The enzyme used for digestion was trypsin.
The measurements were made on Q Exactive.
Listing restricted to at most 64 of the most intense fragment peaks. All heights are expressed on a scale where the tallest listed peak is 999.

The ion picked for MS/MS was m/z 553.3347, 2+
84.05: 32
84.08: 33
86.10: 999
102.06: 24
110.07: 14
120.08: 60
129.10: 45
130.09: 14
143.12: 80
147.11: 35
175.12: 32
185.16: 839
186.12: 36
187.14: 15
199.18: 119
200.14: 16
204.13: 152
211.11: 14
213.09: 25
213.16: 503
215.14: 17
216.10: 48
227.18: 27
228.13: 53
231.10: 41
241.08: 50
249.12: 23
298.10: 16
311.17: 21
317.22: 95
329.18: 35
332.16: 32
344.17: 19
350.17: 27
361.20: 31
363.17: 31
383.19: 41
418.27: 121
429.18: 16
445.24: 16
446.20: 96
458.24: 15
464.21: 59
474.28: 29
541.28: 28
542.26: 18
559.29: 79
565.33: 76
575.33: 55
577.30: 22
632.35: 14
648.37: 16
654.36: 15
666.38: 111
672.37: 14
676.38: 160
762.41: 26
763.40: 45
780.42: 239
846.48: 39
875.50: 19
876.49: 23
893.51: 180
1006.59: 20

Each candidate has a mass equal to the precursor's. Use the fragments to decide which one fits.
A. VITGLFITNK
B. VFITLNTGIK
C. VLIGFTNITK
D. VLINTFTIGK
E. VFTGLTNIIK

Which one? D, VLINTFTIGK.

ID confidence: almost certain, 99%
Marked peaks:
* 86.10 = Imm-L/I
* 185.16 = a(2)
* 213.16 = b(2)
* 780.42 = y(7)
* 893.51 = y(8)
* 204.13 = y(2)
* 418.27 = y(4)
* 199.18 = internal-LI-CO
* 666.38 = y(6)
* 317.22 = y(3)
* 565.33 = y(5)
* 120.08 = Imm-F
* 464.21 = internal-NTFT
* 228.13 = internal-IN
* 216.10 = internal-NT
* 763.40 = y(7)-NH3
* 129.10 = y(1)-H2O
* 186.12 = y(2)-H2O
* 329.18 = internal-INT
* 147.11 = y(1)
* 84.08 = Imm-K-NH3
* 332.16 = internal-TFT-H2O
* 363.17 = internal-NTF
* 227.18 = internal-LI
* 350.17 = internal-TFT
* 762.41 = y(7)-H2O
* 876.49 = y(8)-NH3
* 249.12 = internal-TF
* 311.17 = internal-INT-H2O
* 1006.59 = y(9)
* 875.50 = y(8)-H2O
* 215.14 = internal-TI
* 200.14 = internal-IN-CO
* 648.37 = y(6)-H2O
* 187.14 = internal-TI-CO
* 130.09 = y(1)-NH3